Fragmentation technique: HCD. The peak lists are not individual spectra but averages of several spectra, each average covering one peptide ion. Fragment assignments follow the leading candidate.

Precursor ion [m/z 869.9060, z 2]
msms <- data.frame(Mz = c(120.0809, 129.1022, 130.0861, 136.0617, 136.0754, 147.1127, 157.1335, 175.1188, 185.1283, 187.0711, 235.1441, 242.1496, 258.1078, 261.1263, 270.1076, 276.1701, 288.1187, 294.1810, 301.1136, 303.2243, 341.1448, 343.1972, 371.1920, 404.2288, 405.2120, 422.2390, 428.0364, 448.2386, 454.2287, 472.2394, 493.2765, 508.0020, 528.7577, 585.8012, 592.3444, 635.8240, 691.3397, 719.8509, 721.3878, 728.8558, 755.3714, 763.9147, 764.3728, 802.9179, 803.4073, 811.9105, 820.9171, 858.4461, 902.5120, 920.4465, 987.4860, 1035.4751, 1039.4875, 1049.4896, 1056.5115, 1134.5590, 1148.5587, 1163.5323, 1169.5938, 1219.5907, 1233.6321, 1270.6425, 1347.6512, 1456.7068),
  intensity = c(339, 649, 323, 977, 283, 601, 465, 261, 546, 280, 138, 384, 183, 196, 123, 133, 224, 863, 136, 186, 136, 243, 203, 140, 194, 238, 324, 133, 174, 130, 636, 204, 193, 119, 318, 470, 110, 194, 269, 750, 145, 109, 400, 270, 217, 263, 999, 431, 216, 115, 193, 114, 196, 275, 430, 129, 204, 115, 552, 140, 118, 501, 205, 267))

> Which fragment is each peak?
y1: 147.1127
y2: 294.1810
y3: 422.2390
y4: 493.2765
y5: 592.3444
y6: 721.3878
y7: 858.4461
y8: 987.4860
b2: 185.1283
b3: 242.1496
b4: 371.1920
b5: 472.2394
y1-H2O: 129.1022
y1-NH3: 130.0861
y2-H2O: 276.1701
y3-H2O: 404.2288
y3-NH3: 405.2120
y9-H3PO4: 1056.5115
y9-H3PO4^2: 528.7577
y10-H3PO4: 1169.5938
y11-H3PO4: 1270.6425
y11-H3PO4^2: 635.8240
y13-H3PO4: 1456.7068
y13-H3PO4^2: 728.8558
y14-H3PO4^2: 764.3728
b5-H2O: 454.2287
b9-H3PO4: 920.4465
b10-H3PO4: 1049.4896
b11-H3PO4: 1148.5587
b12-H3PO4: 1219.5907
b13-H3PO4: 1347.6512
a2: 157.1335
a4: 343.1972
precursor-H3PO4^2: 820.9171
internal GE: 187.0711
internal AGE: 258.1078
internal GET-H2O: 270.1076
internal GET: 288.1187
imm(F): 120.0809

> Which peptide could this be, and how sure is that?
LAGETLS(ph)EHEVAQFK (confident)

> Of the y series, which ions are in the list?
y1, y2, y3, y4, y5, y6, y7 and y8.

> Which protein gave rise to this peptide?
Uronate isomerase (uxaC, P0A8G3), residues 262 to 276.

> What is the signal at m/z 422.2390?
The identity of the m/z 422.2390 peak is y3: the last 3 residues (QFK), charge 1+.